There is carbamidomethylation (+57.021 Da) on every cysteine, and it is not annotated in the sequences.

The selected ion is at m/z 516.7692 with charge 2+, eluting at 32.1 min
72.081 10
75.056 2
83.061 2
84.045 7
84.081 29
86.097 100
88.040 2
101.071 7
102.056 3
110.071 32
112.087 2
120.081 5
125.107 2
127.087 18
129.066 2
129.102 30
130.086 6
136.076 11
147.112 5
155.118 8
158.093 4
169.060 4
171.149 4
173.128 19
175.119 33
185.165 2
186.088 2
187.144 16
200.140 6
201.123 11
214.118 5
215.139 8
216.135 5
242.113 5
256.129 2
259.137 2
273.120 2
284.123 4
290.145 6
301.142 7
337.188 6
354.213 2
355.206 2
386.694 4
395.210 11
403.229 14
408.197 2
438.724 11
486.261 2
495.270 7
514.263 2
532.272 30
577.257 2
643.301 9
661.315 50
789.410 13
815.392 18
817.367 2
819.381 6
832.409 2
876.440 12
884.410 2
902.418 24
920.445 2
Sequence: no peptide assigned

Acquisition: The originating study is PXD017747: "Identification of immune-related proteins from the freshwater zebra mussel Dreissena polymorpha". organism=Dreissena polymorpha. The digest was prepared with trypsin. Tandem mass spectra were obtained on Q Exactive HF.